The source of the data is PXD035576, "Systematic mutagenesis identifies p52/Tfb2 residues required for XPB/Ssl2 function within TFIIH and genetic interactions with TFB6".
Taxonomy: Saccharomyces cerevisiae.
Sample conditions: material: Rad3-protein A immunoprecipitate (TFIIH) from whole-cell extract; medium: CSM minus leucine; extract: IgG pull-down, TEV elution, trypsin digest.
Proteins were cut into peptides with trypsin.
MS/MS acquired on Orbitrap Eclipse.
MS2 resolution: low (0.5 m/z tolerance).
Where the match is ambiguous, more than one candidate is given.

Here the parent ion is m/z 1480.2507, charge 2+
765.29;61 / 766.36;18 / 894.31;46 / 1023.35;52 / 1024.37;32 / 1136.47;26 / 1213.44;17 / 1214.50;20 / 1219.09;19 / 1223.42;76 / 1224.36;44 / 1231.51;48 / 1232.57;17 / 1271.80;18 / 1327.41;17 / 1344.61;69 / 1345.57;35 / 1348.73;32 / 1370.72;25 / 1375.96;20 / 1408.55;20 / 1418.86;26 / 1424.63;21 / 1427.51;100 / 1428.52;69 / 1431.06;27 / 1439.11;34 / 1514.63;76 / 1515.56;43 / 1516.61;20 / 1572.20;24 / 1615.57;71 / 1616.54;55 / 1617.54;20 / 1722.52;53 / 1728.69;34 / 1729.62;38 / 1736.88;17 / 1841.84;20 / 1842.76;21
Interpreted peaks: y7 at 765.29, y7 13C at 766.36, y8 at 894.31, y9 at 1023.35, y9 13C at 1024.37, y10 at 1136.47, b11-H2O at 1213.44, b11-NH3 at 1214.50, y11 at 1223.42, y11 13C at 1224.36, b11 at 1231.51, b11 13C at 1232.57, b12 at 1344.61, b12 13C at 1345.57, y12 at 1370.72, y13 at 1427.51, y13 13C at 1428.52, y14 at 1514.63, y14 13C at 1515.56, y15 at 1615.57, y15 13C at 1616.54, y16 at 1728.69, y16 13C at 1729.62, b16 at 1736.88, y17 at 1841.84, y17 13C at 1842.76
Putative peptide: DLTNLLFETALLTSGFSLEEPTSFASR, 0.90
Formula: C133H207N31O45 | Calculated mass: 2958.4862 Da | Precursor error: +0.2 ppm | Matched intensity: 76% | Protein: ATP-dependent molecular chaperone HSC82 (HSC82, P15108) | Location: 637-663 | Observed mass: 2958.487 Da